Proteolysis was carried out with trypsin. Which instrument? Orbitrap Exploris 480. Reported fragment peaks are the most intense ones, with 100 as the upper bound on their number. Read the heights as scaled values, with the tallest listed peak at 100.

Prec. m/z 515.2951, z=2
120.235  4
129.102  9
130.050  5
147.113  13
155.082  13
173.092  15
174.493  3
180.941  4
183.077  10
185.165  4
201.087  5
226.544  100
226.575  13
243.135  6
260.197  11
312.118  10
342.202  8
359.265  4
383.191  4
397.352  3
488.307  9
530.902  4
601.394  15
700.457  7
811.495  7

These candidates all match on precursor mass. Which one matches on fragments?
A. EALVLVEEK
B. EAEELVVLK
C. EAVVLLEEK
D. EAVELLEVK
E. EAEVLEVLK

Option: E; peptide: EAEVLEVLK.

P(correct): 99%
Assigned peaks:
y1-18 129.102
y1 147.113
a2 173.092
b2-18 183.077
b2 201.087
y2 260.197
b3-18 312.118
int(EVL) 342.202
y3 359.265
y4 488.307
y5 601.394
y6 700.457
y7-18 811.495